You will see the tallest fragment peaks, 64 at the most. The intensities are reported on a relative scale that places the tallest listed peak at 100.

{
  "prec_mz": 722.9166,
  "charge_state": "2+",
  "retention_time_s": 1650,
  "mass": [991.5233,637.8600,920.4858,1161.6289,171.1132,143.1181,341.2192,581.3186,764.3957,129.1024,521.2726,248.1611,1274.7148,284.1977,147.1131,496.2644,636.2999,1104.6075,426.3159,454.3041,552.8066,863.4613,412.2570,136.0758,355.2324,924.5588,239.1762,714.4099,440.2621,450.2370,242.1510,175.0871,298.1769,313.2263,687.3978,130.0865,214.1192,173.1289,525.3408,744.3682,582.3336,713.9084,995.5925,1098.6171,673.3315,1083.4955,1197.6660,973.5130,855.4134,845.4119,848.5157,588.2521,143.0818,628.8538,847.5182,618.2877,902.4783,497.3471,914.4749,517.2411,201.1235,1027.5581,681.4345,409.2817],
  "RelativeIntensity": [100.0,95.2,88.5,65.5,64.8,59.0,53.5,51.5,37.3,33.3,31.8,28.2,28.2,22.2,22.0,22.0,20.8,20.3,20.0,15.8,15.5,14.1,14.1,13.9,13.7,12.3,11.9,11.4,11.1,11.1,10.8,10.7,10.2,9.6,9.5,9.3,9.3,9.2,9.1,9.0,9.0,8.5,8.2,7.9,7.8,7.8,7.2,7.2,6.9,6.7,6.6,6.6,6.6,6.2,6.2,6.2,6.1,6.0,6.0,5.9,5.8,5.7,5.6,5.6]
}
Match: AVLGLAGVKDAW(+15.99)TK
Confidence: 90%
Mods: oxidation on W12
Chemical formula: C66H109N17O19
Calculated monoisotopic mass: 1443.8086 Da
Precursor mass error: +7.0 ppm
Cleavages seen: 13 of 13
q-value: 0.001
Neutral mass: 1443.819 Da
Order not shown by the fragments: none
Fragment annotation: y9+ = 991.5233 | y12++ = 637.8600 | y8+ = 920.4858 | y11+ = 1161.6289 | b2+ = 171.1132 | a2+ = 143.1181 | b4+ = 341.2192 | y11++ = 581.3186 | y6+ = 764.3957 | y1-H2O+ = 129.1024 | y4+ = 521.2726 | y2+ = 248.1611 | y12+ = 1274.7148 | b3+ = 284.1977 | y1+ = 147.1131 | y9++ = 496.2644 | y5+ = 636.2999 | y10+ = 1104.6075 | b5+ = 454.3041 | y10++ = 552.8066 | y7+ = 863.4613 | internal LGLA = 355.2324 | b10+ = 924.5588 | parent-H2O++ M+1 = 714.4099 | y3+ = 450.2370 | internal GLA = 242.1510 | a4+ = 313.2263 | y13++ = 687.3978 | y1-NH3+ = 130.0865 | b6+ = 525.3408 | parent-H2O++ = 713.9084 | b11+ = 995.5925 | b12+ = 1197.6660 | y9-H2O+ = 973.5130 | y12-H2O++ = 628.8538 | y5-H2O+ = 618.2877 | y8-H2O+ = 902.4783 | a6+ = 497.3471 | internal KDAW(+15.99) = 517.2411 | b8+ = 681.4345

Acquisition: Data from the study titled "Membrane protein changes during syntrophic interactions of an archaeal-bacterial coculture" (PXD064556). The study's record names Nitratidesulfovibrio vulgaris str. Hildenborough and Methanococcus maripaludis S2. Sample conditions: treatment: monoculture; material: whole cells; medium: CCMA medium, anaerobic, 37 °C; time: stationary phase. The sample was digested using trypsin. Instrument = Orbitrap Exploris 480; fragmentation = HCD.